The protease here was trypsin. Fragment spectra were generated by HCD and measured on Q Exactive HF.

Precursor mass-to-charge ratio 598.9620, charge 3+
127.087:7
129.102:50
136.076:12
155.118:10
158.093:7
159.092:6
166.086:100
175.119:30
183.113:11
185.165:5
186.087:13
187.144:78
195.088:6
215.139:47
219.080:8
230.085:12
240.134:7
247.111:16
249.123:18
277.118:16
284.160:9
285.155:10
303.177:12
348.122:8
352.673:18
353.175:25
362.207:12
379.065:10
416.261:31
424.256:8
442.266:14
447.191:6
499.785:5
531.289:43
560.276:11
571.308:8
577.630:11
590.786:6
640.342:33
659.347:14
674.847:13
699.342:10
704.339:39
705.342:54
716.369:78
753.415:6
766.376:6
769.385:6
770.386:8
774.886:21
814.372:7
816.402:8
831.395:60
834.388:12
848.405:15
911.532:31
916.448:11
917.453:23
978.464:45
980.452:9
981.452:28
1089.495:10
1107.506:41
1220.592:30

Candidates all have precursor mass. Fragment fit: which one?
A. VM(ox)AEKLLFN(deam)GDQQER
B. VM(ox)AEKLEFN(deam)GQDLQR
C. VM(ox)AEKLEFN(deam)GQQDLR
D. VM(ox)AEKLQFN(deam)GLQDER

Answer: B
Count of matched b and y ions: 9 for A, 15 for B, 13 for C and 8 for D.

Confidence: 99%
Peak labels:
mz,ion
158.093,y1-NH3
175.119,y1
183.113,b2-CH4SO
247.111,b2
303.177,y2
348.122,int. M(ox)AE
416.261,y3
442.266,int. AEKL
447.191,b4
531.289,y4
577.630,parent-CH4SO+++
659.347,y5
674.847,y11++
699.342,y6-NH3
716.369,y6
753.415,b7-CH4SO
766.376,y13-NH3++
774.886,y13++
814.372,y7-NH3
816.402,y14-CH4SO++
831.395,y7
848.405,y14++
978.464,y8
1089.495,y9-H2O
1107.506,y9
1220.592,y10